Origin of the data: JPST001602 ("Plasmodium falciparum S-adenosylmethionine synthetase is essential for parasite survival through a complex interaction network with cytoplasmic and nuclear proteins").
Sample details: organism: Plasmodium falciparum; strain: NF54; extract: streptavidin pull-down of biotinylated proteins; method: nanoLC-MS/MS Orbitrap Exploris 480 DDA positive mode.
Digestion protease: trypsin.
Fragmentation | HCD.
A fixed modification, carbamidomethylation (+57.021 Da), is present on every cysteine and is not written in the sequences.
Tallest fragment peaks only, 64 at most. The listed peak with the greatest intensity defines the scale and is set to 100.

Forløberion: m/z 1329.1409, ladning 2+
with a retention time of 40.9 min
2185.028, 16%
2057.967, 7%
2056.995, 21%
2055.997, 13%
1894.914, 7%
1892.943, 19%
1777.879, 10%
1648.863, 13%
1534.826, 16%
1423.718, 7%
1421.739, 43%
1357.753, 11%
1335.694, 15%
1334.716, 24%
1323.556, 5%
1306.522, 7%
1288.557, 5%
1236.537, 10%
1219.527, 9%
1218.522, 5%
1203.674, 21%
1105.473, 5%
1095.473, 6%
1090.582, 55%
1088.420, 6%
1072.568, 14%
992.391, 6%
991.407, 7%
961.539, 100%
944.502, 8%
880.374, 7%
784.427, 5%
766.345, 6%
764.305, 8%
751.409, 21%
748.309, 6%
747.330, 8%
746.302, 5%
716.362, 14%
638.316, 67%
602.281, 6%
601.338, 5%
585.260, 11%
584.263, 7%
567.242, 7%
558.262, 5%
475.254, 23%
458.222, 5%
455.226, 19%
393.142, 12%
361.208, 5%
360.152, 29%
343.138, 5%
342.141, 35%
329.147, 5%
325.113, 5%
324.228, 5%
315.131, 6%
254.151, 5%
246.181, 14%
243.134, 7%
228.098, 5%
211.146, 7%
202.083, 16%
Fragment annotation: y(2) 246.181; y(3) 361.208; y(4) 475.254; y(5) 638.316; y(6) 751.409; y(8) 961.539; y(9) 1090.582; y(10) 1203.674; y(11) 1334.716; y(12) 1421.739; y(13) 1534.826; y(14) 1648.863; y(16) 1892.943; y(17) 2055.997; y(18) 2185.028; b(2) 202.083; b(4) 360.152; b(6) 602.281; b(8) 880.374; b(11) 1236.537; b(12) 1323.556; y(4)-NH3 458.222; y(8)-NH3 944.502; y(9)-H2O 1072.568; b(4)-H2O 342.141; b(5)-H2O 455.226; b(6)-H2O 584.263; b(6)-NH3 585.260; b(7)-H2O 747.330; b(7)-NH3 748.309; b(9)-H2O 991.407; b(9)-NH3 992.391; b(11)-H2O 1218.522; b(11)-NH3 1219.527; internal PL 211.146; internal IE 243.134; internal PLI 324.228; internal NDV 329.147; internal YND 393.142; internal PLIYN 601.338; internal PLIYND 716.362; y(17)+i 2056.995
ID: NSGTIEYDENLSMIEPLIYNDVK
Probability: 0.99
Runners-up: n/a
Modifications: none; Formula: C116H181N27O42S; Calculated mass: 2656.2578 Da; Error: +3.5 ppm; Bond coverage: 18 of 22; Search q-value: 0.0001; Order taken from the database: N1-S2, G3-T4, P16-L17, V22-K23